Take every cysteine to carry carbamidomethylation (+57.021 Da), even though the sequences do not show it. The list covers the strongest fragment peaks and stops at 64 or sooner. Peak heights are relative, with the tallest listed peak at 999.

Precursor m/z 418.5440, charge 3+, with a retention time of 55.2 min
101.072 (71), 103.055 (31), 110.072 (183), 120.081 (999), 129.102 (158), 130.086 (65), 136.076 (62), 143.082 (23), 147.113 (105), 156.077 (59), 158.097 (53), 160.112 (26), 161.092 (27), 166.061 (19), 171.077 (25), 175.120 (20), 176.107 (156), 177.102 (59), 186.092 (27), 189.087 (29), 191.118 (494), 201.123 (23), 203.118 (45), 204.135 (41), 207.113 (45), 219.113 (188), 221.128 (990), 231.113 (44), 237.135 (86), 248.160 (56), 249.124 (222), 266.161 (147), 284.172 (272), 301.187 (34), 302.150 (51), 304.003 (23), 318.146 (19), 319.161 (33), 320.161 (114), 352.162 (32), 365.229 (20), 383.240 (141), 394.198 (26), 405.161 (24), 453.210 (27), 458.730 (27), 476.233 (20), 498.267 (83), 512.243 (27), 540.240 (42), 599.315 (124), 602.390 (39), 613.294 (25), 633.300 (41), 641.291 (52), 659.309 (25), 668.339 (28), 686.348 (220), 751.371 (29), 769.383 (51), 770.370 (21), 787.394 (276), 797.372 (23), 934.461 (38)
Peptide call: TFAFTSTDVHK
Confidence: almost certain
Not ruled out: none
Mods: none
Calculated mass: 1252.6088 Da
Precursor error: +1.1 ppm
Explained intensity: 81%
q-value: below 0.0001
Protein: TrkA C-terminal domain protein (HCBAA847_1986, A0AAI8MP63)
Taxon: Helicobacter cinaedi
Neutral mass: 1252.610 Da
Residues whose order the peaks leave open: T1-F2
Explained peaks:
y1	147.113
y2	284.172
y3	383.240
y4	498.267
y5	599.315
y6	686.348
y7	787.394
y7^2	394.198
y8	934.461
b2	249.124
b3	320.161
y1-18	129.102
y1-17	130.086
y2-18	266.161
y3-18	365.229
y6-18	668.339
y7-18	769.383
y7-17	770.370
y8-18^2	458.730
b2-18	231.113
b3-18	302.150
a2	221.128
TS-28 internal	161.092
TS-18 internal	171.077
TS internal	189.087
FA-28 internal	191.118
FA internal	219.113
VH internal	237.135
DVH internal	352.162
TSTD internal	405.161
TDVH internal	453.210
imm. H	110.072
imm. F	120.081

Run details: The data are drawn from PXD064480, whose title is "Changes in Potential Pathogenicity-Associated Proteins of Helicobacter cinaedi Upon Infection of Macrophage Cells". The sample was taken from Helicobacter cinaedi CCUG 18818 = ATCC BAA-847. For digestion, trypsin was used. Measured on Q Exactive HF.